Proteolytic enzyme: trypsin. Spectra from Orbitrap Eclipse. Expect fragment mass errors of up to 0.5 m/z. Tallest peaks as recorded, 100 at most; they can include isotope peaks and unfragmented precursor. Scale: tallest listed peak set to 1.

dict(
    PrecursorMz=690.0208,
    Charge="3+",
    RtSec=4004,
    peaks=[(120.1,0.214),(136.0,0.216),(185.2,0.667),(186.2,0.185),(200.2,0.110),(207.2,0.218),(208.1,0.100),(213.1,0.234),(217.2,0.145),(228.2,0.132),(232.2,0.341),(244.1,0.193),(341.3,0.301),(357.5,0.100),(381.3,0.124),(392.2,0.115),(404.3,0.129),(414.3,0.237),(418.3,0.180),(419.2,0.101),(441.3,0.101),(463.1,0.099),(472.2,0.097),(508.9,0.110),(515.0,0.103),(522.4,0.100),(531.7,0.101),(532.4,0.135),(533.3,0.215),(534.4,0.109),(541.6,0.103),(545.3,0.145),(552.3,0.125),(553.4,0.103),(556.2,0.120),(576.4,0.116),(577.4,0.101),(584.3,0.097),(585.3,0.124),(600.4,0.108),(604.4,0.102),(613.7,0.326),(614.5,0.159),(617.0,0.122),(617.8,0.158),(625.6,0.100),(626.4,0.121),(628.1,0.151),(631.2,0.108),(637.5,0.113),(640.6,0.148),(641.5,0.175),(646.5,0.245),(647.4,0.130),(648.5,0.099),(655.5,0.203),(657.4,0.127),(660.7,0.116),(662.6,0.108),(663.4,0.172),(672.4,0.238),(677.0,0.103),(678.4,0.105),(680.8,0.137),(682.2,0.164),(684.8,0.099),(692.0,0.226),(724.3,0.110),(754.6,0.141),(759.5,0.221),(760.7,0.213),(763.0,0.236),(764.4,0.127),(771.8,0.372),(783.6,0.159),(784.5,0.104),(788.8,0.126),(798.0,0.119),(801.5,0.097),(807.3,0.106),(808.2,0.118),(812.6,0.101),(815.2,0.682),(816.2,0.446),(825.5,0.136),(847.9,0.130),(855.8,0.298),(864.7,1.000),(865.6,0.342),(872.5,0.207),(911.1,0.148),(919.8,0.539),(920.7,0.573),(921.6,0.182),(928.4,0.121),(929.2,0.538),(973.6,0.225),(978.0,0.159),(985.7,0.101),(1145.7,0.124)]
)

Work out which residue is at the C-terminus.
Residue: arginine (R).

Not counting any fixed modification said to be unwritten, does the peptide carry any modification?
Yes: carbamidomethylation on C6.

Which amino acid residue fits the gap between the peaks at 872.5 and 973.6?
The gap equals 101.1 and corresponds to threonine (T), which has a residue mass of 101.0.

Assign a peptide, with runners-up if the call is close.
1) IVQVSC[+57.0215]GVDHTLLLDADGR (99%)

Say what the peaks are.
232.2 -> y2 +GR, 418.3 -> y4 +AD, 533.3 -> y5 +D, 759.5 -> y7 +LL, 872.5 -> y8 +L, 973.6 -> y9 +T, 556.2 -> y10²⁺ +H, 613.7 -> y11²⁺ +D, 771.8 -> y14²⁺ +C[+57.0215]GV, 815.2 -> y15²⁺ +S, 864.7 -> y16²⁺ +V, 978.0 -> y18²⁺ +VQ, 341.3 -> b3 +IVQ, 655.5 -> b12²⁺, 825.5 -> b8-H2O, 185.2 -> a2

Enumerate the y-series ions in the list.
y2, y4, y5, y7, y8, y9, y10, y11, y14, y15, y16 and y18.